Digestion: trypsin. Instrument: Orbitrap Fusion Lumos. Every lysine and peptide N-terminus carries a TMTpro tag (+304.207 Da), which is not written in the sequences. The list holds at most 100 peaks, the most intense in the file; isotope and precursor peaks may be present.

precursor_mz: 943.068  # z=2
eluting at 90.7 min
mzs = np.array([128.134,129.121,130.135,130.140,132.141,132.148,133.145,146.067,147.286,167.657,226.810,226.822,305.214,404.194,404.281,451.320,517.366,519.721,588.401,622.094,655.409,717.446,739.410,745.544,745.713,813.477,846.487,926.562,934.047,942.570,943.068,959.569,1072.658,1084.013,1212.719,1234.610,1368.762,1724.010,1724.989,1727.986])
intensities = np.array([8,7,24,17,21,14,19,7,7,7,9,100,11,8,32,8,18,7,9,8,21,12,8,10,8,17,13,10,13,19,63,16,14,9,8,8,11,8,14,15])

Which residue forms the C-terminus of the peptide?
Lysine, K.

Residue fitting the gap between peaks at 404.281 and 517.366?
Delta = 113.085; match: leucine or isoleucine (L/I) (residue mass 113.084).

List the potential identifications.
VLAEELLSAGFK [almost certain]

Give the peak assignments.
mz,ion
128.134,reporter ion
130.135,reporter ion
130.140,reporter ion
132.141,reporter ion
132.148,reporter ion
133.145,reporter ion
305.214,whole tag
404.281,b1
451.320,y1
517.366,b2
588.401,b3
655.409,y3
717.446,b4
813.477,y5
846.487,b5
926.562,y6
943.068,precursor++
959.569,b6
1072.658,b7
1212.719,b9-H2O
1368.762,y10

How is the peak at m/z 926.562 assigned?
Identity of m/z 926.562: y6 - the last 6 residues (LSAGFK), charge 1+.

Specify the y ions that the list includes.
y1, y3, y5, y6 and y10.